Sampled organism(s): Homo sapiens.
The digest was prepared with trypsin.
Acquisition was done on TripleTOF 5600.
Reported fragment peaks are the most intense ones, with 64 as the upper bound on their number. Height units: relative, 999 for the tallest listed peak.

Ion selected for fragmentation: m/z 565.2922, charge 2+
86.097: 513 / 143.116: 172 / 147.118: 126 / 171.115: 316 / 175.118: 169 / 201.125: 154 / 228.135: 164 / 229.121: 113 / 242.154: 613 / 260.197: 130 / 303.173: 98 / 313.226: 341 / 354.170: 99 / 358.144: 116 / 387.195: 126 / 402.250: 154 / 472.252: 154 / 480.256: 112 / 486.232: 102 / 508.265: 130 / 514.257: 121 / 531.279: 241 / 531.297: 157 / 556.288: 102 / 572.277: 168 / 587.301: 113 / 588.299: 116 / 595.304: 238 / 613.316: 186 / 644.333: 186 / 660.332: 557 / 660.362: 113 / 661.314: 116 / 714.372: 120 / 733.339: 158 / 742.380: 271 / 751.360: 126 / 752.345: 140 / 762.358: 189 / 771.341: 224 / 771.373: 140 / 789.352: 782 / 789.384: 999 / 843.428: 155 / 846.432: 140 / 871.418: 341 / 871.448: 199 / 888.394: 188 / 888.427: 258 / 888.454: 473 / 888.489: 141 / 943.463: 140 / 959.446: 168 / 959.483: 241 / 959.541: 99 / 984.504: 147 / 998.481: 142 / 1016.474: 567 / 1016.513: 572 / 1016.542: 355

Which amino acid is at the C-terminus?
Arginine (R).

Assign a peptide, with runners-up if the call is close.
IGAVEEELNR
Estimated confidence: 99%

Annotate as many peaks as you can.
imm L/I 86.10; b(2) 171.12; y(1) 175.12; internal-VE-CO 201.13; internal-LN 228.14; internal-VE 229.12; b(3) 242.15; y(3) 402.25; y(8)++ 480.26; y(4) 531.30; prec-H2O++ 556.29; y(5) 660.33; y(6)-H2O 771.37; y(6) 789.38; y(7)-NH3 871.42; y(7) 888.45; y(8) 959.48; y(9) 1016.51

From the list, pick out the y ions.
y1, y3, y4, y5, y6, y7, y8 and y9.

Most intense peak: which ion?
The peak at m/z 789.384 comes from y(6), that is, the last 6 residues (EEELNR), charge 1+.